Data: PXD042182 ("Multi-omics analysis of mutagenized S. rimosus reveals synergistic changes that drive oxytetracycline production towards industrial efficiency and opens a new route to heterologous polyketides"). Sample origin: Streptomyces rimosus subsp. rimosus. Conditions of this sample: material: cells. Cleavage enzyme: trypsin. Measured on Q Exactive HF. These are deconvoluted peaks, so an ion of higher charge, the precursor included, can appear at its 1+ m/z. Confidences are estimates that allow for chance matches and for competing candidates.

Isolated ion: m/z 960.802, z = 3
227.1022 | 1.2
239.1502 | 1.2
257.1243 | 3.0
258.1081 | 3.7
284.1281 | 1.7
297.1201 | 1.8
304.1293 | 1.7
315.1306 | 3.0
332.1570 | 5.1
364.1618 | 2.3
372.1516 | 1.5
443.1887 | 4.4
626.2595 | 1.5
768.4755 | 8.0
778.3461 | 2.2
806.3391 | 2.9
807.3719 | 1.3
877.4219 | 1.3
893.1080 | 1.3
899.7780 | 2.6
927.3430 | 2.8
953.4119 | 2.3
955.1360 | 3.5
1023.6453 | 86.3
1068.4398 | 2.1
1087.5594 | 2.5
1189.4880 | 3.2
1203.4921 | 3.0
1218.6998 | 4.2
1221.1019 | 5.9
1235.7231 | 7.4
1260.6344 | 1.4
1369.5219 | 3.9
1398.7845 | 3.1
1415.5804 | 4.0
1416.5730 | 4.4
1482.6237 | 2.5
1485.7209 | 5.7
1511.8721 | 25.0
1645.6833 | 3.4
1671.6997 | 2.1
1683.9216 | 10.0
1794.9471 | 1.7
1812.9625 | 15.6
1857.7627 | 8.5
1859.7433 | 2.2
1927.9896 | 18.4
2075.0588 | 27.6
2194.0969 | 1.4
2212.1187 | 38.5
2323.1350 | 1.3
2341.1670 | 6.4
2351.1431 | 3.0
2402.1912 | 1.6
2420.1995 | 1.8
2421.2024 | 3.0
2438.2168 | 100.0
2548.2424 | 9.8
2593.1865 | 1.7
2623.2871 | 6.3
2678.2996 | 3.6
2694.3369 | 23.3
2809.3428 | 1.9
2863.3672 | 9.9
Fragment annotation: int(PE) 227.10 | int(AGQ) 257.12 | b3 258.11 | b4-H2O 297.12 | b4 315.13 | int(PEH) 364.16 | int(DAGQ) 372.15 | b5 443.19 | int(PEHFD) 626.26 | y7 768.48 | a8 778.35 | b8 806.34 | b9 953.41 | parent-NH3^3+ 955.14 | y9 1023.65 | b10 1068.44 | y11-NH3 1218.70 | y11 1235.72 | b13 1369.52 | y12 1398.78 | b14 1482.62 | y13 1511.87 | b15 1645.68 | y15 1683.92 | y16-H2O 1794.95 | y16 1812.96 | b17 1857.76 | y17 1927.99 | y18 2075.06 | y19-H2O 2194.10 | y19 2212.12 | y20-H2O 2323.14 | y20 2341.17 | y21-H2O 2420.20 | y21-NH3 2421.20 | y21 2438.22 | y22-H2O 2548.24 | b24 2593.19 | y23 2623.29 | y24 2694.34 | y25 2809.34
Possible peptides: {"ADAGQPEHFDEGDLYPDVRPALAQLR": "99%"}
Chemical formula: C126H190N36O42
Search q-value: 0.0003
Protein: Phosphatase (SRIMR7_28965, A0ABY3Z794)
Taxon: Streptomyces rimosus
Precursor neutral mass: 2879.384 Da